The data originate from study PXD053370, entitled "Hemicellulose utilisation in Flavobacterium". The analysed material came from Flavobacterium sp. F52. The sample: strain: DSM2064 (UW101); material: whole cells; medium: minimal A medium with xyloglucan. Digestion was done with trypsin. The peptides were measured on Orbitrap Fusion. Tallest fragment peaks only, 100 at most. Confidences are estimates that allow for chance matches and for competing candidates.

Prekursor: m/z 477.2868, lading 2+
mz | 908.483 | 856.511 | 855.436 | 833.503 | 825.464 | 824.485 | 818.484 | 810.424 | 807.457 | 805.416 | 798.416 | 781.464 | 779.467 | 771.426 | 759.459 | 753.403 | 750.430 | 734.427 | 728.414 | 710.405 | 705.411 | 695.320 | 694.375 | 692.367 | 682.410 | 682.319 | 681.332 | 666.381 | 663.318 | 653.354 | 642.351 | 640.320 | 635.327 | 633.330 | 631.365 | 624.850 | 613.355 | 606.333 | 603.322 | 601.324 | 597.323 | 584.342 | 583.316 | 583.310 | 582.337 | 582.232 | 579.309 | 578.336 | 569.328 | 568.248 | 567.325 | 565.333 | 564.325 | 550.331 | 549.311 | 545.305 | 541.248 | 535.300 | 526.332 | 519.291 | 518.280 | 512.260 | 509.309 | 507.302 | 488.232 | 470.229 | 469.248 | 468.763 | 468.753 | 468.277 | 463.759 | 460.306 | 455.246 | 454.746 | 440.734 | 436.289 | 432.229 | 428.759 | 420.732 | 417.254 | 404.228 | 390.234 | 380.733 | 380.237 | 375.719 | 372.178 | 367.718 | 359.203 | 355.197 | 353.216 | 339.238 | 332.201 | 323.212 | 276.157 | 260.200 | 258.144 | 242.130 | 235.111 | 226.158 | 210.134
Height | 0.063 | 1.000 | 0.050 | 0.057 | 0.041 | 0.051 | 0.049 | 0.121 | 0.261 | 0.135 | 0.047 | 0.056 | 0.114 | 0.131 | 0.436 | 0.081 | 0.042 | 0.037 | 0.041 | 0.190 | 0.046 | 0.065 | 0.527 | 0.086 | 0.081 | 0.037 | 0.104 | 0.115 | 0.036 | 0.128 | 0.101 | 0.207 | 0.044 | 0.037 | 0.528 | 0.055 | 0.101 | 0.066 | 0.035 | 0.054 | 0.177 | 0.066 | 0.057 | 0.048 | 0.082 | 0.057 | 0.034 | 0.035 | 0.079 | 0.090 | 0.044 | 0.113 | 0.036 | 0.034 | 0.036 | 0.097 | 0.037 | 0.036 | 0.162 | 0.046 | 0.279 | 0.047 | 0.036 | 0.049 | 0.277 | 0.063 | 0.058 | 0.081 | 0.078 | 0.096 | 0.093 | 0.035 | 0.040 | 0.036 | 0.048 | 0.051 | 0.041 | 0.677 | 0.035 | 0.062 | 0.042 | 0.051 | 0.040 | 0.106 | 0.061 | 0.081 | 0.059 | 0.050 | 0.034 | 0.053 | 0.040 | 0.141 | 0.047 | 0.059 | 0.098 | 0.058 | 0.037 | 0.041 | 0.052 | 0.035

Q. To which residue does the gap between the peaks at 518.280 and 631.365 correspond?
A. With a residue mass of 113.084, leucine or isoleucine (L/I) matches the gap of 113.085.

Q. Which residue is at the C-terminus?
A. Lysine (K)

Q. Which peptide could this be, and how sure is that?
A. PPKIEELK - 0.99

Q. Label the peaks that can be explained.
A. 210.134 -> b4-17^2, 339.238 -> internal PKI, 372.178 -> internal IEE, 380.237 -> y6^2, 428.759 -> y7^2, 436.289 -> b4, 468.277 -> parent-18^2, 518.280 -> y4, 565.333 -> b5, 597.323 -> internal PKIEE, 613.355 -> y5-18, 631.365 -> y5, 666.381 -> a6, 694.375 -> b6, 710.405 -> internal PKIEEL, 759.459 -> y6, 779.467 -> a7, 807.457 -> b7, 856.511 -> y7

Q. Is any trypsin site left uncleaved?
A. After K3; 1 in total.

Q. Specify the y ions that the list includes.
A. y4, y5, y6 and y7.

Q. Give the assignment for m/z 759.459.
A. The signal at m/z 759.459 corresponds to y6, namely the last 6 residues (KIEELK), charge 1+.

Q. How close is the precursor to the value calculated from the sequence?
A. The mass error is -0.3 ppm, as the calculated m/z is 477.2869.